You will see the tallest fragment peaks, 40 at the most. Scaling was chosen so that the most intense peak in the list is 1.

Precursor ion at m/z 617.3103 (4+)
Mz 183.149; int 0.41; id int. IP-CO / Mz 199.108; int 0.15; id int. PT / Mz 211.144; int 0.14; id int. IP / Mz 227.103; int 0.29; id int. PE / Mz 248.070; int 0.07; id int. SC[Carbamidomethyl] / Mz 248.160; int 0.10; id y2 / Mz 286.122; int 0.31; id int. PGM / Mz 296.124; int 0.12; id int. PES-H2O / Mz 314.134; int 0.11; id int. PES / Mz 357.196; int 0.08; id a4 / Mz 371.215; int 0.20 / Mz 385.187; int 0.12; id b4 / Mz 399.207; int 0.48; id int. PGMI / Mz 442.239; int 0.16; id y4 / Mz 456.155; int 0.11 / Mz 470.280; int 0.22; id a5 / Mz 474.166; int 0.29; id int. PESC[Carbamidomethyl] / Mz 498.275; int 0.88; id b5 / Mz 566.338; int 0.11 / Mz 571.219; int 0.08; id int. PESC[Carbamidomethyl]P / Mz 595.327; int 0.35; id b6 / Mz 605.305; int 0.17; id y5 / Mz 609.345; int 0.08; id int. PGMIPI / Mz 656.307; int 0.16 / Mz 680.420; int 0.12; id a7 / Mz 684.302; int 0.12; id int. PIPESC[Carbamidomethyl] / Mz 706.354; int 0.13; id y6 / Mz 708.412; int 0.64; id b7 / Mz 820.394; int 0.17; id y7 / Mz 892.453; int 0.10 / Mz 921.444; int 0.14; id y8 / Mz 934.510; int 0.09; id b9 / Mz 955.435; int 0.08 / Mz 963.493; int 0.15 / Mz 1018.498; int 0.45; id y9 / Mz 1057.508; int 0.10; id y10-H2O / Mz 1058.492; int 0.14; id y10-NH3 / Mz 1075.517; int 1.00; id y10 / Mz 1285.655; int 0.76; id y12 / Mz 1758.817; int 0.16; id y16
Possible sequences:
* VPGMIPIPESC[Carbamidomethyl]PIGPTNTYGHTK - 0.99
Chemical formula: C109H172N28O33S2; Calculated mass: 2465.2083 Da; Precursor mass error: +1.5 ppm; Bond coverage: 14 of 22; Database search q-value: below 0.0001; Taxon: Sordaria macrospora; Precursor neutral mass: 2465.212 Da; Order not fixed by the main ion series: V1-M4, P8-E9, S10-C11, P12-I13, G20-H21, T22-K23

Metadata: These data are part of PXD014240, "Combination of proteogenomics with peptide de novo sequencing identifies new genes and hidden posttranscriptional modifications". Material from Sordaria macrospora was analysed. Recorded for this sample: strain: R19027 (wild type); genotype: wild type; genome: PRJNA391581; material: mycelium; time: 7 days; medium: BMM liquid medium; method: trypsin digestion, pH 8. The proteins were cleaved with trypsin.